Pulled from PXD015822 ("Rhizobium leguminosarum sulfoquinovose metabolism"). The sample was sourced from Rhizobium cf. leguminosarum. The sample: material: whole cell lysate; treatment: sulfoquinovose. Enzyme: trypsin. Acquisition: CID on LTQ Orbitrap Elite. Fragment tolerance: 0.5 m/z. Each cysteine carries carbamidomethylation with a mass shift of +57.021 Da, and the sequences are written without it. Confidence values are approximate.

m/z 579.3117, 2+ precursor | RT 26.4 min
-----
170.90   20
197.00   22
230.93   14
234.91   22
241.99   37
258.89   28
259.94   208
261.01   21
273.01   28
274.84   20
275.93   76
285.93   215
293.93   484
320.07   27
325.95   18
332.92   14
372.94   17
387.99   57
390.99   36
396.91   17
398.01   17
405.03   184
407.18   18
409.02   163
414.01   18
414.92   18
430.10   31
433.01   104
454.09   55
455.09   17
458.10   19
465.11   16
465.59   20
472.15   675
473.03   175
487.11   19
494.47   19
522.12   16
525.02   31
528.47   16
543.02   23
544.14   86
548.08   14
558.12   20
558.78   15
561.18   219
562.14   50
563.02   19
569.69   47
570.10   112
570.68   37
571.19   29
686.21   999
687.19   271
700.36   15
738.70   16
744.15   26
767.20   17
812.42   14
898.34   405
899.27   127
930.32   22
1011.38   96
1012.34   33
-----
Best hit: RATELDPDLK
Confidence: 0.99
Mods: none
Elemental formula: C49H84N14O18
Cleavages seen: 5 of 9
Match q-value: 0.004
Precursor neutral mass: 1156.609 Da
Order not fixed by the main ion series: R1-A2, T3-L5, P7-D8
Interpreted peaks: b6 = 686.21; y4 = 472.15; y5^2+ = 293.93; b8 = 898.34; b6 M+1 = 687.19; y2 = 259.94; y4 M+1 = 473.03; b8 M+1 = 899.27; b9 = 1011.38; y4-H2O = 454.09; y2-H2O = 241.99; b9 M+1 = 1012.34; a4 = 430.10; y8 = 930.32; y8^2+ = 465.59